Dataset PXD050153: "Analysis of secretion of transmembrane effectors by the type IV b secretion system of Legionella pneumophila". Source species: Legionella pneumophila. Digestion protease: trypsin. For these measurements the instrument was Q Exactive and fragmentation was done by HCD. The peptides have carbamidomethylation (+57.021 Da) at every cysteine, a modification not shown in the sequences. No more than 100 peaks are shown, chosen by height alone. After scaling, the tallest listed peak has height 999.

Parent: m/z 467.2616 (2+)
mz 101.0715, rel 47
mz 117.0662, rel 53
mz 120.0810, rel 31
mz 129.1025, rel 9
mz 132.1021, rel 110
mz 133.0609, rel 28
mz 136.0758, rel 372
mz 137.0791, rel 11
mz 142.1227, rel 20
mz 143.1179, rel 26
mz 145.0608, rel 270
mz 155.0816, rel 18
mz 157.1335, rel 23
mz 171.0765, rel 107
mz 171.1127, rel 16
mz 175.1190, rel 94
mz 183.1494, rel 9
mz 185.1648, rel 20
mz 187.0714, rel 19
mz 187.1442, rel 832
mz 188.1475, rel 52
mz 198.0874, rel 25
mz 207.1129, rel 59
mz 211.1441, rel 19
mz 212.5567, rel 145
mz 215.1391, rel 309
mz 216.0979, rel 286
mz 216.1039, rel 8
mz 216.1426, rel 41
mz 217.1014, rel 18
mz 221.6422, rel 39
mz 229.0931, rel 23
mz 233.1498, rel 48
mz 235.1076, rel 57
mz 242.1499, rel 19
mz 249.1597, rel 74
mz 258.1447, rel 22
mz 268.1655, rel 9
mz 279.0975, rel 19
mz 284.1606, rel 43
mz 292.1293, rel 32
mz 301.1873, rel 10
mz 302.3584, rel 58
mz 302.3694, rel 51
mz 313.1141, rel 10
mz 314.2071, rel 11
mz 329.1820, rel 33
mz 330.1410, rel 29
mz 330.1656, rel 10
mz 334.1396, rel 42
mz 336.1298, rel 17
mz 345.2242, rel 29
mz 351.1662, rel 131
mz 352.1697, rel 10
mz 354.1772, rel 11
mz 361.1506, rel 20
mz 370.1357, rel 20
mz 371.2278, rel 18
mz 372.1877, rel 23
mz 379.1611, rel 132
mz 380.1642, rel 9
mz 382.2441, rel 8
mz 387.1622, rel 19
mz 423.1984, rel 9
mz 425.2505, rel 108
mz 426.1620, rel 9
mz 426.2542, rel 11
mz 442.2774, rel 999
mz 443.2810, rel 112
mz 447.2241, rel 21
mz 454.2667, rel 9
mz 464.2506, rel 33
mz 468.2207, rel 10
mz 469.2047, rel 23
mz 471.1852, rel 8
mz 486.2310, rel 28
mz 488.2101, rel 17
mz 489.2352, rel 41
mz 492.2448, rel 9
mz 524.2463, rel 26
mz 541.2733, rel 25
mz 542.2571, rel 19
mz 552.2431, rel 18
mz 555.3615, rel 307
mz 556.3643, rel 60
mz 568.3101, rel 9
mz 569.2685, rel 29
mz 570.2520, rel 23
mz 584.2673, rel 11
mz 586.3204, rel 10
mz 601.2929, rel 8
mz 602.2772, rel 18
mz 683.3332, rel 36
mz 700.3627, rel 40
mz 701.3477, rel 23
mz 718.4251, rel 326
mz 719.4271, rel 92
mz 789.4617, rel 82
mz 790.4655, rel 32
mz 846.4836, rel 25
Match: SGAYIPGIR (0.99)
PTMs: none
Formula: C42H68N12O12
Bonds covered: 7 of 8
Residues the ladder does not order: G7-I8
Annotated peaks:
- 117.07: a2
- 136.08: immonium Y
- 137.08: immonium Y isotope
- 143.12: GI-28 internal
- 145.06: b2
- 155.08: PG internal
- 171.11: GI internal
- 175.12: y1
- 183.15: IP-28 internal
- 198.09: b3-18
- 207.11: AY-28 internal
- 211.14: IP internal
- 216.10: b3
- 217.10: b3 isotope
- 221.64: y4^2
- 235.11: AY internal
- 268.17: IPG internal
- 292.13: GAY internal
- 345.22: y3
- 351.17: a4
- 352.17: a4 isotope
- 361.15: b4-18
- 379.16: b4
- 380.16: b4 isotope
- 425.25: y4-17
- 426.25: y4-17 isotope
- 442.28: y4
- 443.28: y4 isotope
- 464.25: a5
- 492.24: b5
- 555.36: y5
- 556.36: y5 isotope
- 718.43: y6
- 719.43: y6 isotope
- 789.46: y7
- 790.47: y7 isotope
- 846.48: y8